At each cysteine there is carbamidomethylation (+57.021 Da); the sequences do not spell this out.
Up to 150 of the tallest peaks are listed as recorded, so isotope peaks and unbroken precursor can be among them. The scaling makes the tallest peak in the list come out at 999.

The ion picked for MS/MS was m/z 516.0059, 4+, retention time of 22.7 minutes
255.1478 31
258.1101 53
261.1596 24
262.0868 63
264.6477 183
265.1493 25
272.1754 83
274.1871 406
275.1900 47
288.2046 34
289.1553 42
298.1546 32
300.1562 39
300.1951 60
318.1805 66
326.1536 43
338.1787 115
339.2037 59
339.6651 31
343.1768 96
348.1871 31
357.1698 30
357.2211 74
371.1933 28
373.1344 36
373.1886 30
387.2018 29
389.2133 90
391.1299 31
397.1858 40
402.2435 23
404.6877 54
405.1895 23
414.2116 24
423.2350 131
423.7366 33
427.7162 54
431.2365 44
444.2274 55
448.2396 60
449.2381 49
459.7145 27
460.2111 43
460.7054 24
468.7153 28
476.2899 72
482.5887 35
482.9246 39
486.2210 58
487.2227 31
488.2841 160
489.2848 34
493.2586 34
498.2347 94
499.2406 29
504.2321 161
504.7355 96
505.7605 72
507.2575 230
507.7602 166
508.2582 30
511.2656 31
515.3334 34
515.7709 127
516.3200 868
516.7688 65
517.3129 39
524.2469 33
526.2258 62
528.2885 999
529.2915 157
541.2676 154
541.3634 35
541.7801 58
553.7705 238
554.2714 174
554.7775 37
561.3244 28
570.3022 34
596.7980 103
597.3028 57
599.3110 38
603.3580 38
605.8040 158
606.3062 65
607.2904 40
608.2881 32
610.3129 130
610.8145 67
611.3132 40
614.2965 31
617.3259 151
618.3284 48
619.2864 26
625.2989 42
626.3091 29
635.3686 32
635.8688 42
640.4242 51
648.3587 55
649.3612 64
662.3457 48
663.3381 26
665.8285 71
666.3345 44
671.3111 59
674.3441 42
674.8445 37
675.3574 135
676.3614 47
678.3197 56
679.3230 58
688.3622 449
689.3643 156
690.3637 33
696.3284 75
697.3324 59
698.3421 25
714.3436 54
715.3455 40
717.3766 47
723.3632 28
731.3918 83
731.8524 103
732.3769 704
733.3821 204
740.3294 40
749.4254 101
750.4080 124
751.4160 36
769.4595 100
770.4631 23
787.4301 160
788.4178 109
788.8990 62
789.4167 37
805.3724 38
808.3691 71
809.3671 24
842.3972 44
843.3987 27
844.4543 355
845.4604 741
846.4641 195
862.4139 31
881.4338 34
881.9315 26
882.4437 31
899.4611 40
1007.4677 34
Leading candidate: LDAGELDQLVAQHGHEGSGK
Probability correct: 90%
Modifications: none; Theoretical neutral mass: 2059.9923 Da; Precursor error: +1.1 ppm; Backbone bonds with an ion: 13 of 19; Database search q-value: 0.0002; Protein match: Transcription factor zinc-finger domain-containing protein (MXAN_1461, Q1DCA5); Observed mass: 2059.994 Da; Termini: one end was not made by the enzyme; Order not shown by the fragments: L1-A3, H15-E16, G17-K20
Assigned peaks:
y11²⁺ 553.7705
y11²⁺+i 554.2714
y10²⁺ 504.2321
y12²⁺ 610.3129
y14²⁺ 731.8524
y10²⁺+i 504.7355
b7-H2O 696.3284
y8 808.3691
y13-NH3²⁺ 665.8285
y12²⁺+i 610.8145
y7 671.3111
b7-H2O+i 697.3324
b5 486.2210
b7 714.3436
y8²⁺ 404.6877
b8 842.3972
y13-NH3²⁺+i 666.3345
y5-NH3 460.2111
y13²⁺ 674.3441
b7+i 715.3455
y12²⁺+2i 611.3132
b3 300.1562
b6 599.3110
y11²⁺+2i 554.7775
y13²⁺+i 674.8445
y17²⁺ 881.4338
y10 1007.4677
y4 348.1871
b5+i 487.2227
y6 614.2965
b4 357.1698
y9²⁺ 468.7153
y9-H2O²⁺ 459.7145
b8+i 843.3987
y17²⁺+i 881.9315
b7-H2O+2i 698.3421
y8+i 809.3671
y8²⁺+i 405.1895

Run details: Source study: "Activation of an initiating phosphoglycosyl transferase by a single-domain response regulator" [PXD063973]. This one is from Myxococcus xanthus DK 1622. Sample conditions: strain: DK1622 background; material: cells. Digestion was done with trypsin. Fragmentation was carried out by HCD, with Orbitrap Exploris 480 as the instrument.